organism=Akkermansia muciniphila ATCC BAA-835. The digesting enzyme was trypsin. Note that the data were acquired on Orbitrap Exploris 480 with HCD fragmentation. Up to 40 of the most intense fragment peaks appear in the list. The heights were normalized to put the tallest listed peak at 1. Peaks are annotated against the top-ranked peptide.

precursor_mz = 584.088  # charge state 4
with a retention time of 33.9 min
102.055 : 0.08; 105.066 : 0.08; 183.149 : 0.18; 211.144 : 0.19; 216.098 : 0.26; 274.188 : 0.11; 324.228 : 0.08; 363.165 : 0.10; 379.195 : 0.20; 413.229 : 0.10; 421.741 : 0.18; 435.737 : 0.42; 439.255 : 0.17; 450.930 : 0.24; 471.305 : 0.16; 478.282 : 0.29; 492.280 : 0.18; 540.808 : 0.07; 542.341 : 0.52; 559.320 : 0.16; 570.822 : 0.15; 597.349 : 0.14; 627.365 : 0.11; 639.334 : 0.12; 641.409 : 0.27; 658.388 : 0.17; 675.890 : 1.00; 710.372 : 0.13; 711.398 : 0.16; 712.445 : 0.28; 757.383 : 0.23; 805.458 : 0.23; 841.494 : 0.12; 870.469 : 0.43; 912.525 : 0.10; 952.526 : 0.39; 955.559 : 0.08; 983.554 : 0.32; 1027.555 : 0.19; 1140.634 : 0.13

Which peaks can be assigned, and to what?
471.305 -> y4; 542.341 -> y5; 641.409 -> y6; 712.445 -> y7; 841.494 -> y8; 912.525 -> y9; 1027.555 -> y10; 1140.634 -> y11; 570.822 -> y11(2+); 627.365 -> y12(2+); 675.890 -> y13(2+); 450.930 -> y13(3+); 757.383 -> b6; 379.195 -> b6(2+); 870.469 -> b7; 435.737 -> b7(2+); 983.554 -> b8; 492.280 -> b8(2+); 540.808 -> b9(2+); 597.349 -> b10(2+); 711.398 -> b12(2+); 955.559 -> a8; 183.149 -> int. LP-28; 211.144 -> int. LP; 324.228 -> int. LLP; 439.255 -> int. DLLP; 639.334 -> int. PLLDAE; 102.055 -> E immonium

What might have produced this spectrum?
KREVEDLLPLLDAEAVAARPK
P(correct): 99%
Likely co-fragmented peptide: SQFFVIGDVR, 2+, precursor 584.31. Ions: 216.098 -> b2; 274.188 -> y2; 363.165 -> b3; 559.320 -> y5; 658.388 -> y6; 805.458 -> y7; 952.526 -> y8